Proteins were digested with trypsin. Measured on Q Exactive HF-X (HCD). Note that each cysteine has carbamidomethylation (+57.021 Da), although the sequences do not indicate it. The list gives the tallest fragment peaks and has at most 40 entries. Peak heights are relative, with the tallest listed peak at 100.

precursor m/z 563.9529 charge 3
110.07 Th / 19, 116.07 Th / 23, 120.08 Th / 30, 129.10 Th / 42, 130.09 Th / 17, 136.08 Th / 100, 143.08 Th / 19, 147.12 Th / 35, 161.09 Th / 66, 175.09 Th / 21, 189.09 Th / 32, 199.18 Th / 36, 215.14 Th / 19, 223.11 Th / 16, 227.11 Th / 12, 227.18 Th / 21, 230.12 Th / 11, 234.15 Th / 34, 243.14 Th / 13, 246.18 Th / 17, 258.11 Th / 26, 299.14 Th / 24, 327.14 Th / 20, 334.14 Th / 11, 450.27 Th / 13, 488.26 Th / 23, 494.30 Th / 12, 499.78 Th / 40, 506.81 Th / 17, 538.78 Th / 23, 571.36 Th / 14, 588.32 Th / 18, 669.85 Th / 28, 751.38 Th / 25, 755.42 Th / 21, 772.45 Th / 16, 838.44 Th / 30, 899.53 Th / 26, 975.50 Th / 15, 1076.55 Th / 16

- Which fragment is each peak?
  m/z 147.12: y1 +K
m/z 234.15: y2 +S
m/z 494.30: y4 +FL
m/z 838.44: y8
m/z 975.50: y9 +H
m/z 488.26: y9^2
m/z 1076.55: y10 +T
m/z 538.78: y10^2
m/z 588.32: y11^2 +V
m/z 669.85: y12^2 +Y
m/z 751.38: y13^2 +Y
m/z 189.09: b2 +TS
m/z 129.10: y1-18
m/z 130.09: y1-17
m/z 334.14: b3-18
m/z 161.09: a2
m/z 230.12: internal-GTA
m/z 299.14: internal-YY-28
m/z 327.14: internal-YY
m/z 110.07: Imm-H
m/z 120.08: Imm-F
m/z 136.08: Imm-Y

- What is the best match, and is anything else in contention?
  1. TSYYVTHGTADFLSK | 99%

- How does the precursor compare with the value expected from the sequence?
  The theoretical value, m/z 563.9421, yields a relative error of +19.1 ppm.

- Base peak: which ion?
  Assignment for m/z 136.08: Imm-Y, i.e. the immonium ion of tyrosine.